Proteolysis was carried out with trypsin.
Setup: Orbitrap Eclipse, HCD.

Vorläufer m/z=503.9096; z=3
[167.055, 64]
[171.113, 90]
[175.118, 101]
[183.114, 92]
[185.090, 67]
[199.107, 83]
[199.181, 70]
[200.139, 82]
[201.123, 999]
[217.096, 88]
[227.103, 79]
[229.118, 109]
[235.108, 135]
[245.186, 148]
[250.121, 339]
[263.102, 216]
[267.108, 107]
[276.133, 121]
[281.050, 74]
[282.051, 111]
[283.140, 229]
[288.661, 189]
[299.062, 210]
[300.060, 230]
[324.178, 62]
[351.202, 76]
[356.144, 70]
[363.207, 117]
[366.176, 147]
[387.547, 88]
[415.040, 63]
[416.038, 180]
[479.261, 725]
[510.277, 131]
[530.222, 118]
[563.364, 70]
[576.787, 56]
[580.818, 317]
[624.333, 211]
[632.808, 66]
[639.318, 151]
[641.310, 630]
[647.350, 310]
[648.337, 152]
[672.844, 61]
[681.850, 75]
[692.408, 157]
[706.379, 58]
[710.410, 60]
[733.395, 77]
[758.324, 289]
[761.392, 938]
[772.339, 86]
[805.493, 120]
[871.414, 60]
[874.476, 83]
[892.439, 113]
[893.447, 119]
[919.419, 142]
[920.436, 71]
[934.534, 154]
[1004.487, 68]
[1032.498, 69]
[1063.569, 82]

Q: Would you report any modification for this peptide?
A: The answer is no.

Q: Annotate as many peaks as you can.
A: 201.12: a_2, 229.12: b_2, 250.12: y_2, 363.21: y_3, 510.28: y_4, 530.22: int ERED, 576.79: y_9²⁺, 632.81: y_10-NH3²⁺, 639.32: y_5, 641.31: y_10²⁺, 758.32: b_6, 871.41: b_7

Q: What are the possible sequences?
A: DIEREDIEFICK (confidence 0.99)

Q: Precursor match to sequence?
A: The calculated m/z equals 503.9133; accordingly, the error equals -7.4 ppm.

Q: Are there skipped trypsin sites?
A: The number of missed sites is 1: after R4.

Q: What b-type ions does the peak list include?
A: b2, b6 and b7.

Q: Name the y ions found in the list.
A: y2, y3, y4, y5, y9 and y10.